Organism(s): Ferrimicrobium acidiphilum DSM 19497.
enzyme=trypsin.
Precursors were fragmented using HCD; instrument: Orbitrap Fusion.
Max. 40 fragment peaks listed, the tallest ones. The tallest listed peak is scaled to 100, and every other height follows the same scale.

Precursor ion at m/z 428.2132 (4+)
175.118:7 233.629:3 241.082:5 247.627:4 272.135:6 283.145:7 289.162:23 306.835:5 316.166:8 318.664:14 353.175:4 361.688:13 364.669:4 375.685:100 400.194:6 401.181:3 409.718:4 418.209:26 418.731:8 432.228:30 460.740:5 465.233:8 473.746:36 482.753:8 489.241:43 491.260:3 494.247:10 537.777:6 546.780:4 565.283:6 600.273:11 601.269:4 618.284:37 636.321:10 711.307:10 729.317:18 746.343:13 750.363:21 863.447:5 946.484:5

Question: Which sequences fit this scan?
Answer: AREHAANLTQQ[+0.9840]AENR
Reliability: very high
Could also be: -

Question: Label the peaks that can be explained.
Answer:
* 175.118 = y1
* 289.162 = y2
* 418.209 = y3
* 489.241 = y4
* 618.284 = y5
* 746.343 = y6
* 494.247 = b4
* 247.627 = b4++
* 565.283 = b5
* 283.145 = b5++
* 636.321 = b6
* 318.664 = b6++
* 750.363 = b7
* 375.685 = b7++
* 863.447 = b8
* 432.228 = b8++
* 482.753 = b9++
* 546.780 = b10++
* 272.135 = y2-NH3
* 400.194 = y3-H2O
* 401.181 = y3-NH3
* 600.273 = y5-H2O
* 729.317 = y6-NH3
* 364.669 = y6-H2O++
* 946.484 = b9-H2O
* 473.746 = b9-H2O++
* 537.777 = b10-H2O++

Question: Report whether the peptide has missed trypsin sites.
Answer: Missed cleavages: 1; C-terminal to R2.

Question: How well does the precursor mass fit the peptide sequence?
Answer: Referenced to the computed m/z of 428.2133, the error is -0.2 ppm.